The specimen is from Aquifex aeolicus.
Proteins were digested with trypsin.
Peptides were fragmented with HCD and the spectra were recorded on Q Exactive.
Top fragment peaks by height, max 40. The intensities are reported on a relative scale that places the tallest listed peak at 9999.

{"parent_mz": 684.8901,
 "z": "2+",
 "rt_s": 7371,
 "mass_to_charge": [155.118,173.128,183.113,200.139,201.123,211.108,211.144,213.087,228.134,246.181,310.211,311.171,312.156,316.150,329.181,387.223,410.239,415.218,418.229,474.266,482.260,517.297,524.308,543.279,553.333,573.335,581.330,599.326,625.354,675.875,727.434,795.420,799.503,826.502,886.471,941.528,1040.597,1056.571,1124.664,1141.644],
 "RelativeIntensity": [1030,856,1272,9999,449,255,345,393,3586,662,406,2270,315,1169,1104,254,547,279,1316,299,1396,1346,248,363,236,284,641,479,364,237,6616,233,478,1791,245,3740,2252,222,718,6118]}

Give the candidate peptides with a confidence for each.
NITVDVPIVGDVK - very strong

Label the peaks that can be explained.
internal TV-CO (173.128); internal TV-H2O (183.113); a2 (200.139); internal TV (201.123); b2-NH3 (211.108); internal PI (211.144); b2 (228.134); y2 (246.181); internal VPI (310.211); b3-H2O (311.171); b3-NH3 (312.156); internal TVD (316.150); b3 (329.181); b4-H2O (410.239); internal TVDV (415.218); y4 (418.229); internal PIVGD (482.260); y5 (517.297); b5 (543.279); internal PIVGDV (581.330); y7 (727.434); y8 (826.502); y9 (941.528); y10 (1040.597); y11 (1141.644)